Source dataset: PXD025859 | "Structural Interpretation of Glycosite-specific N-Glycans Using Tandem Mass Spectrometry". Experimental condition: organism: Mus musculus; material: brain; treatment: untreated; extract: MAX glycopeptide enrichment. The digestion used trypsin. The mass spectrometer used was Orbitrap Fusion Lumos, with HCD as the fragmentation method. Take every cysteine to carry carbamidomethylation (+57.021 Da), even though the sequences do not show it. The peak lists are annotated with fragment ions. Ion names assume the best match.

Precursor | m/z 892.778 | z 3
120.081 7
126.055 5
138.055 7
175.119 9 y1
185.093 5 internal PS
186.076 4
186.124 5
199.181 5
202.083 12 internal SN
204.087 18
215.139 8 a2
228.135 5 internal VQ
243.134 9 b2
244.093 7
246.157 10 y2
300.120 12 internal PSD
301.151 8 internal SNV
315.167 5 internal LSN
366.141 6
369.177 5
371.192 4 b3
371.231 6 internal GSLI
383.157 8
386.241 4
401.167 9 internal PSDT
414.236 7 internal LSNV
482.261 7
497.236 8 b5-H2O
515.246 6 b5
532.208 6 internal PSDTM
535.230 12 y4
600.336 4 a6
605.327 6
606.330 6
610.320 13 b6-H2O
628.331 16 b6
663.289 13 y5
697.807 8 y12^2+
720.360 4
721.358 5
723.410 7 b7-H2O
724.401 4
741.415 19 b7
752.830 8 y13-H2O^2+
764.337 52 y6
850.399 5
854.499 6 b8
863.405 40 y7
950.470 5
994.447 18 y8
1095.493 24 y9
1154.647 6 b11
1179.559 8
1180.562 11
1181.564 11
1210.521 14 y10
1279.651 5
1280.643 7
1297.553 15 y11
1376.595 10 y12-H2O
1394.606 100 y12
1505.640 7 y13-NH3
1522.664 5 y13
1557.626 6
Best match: IEQGSLILSNVQPSDTMVTQCEAR
Certainty: confident
Mods: only the fixed ones
Observed mass: 2675.312 Da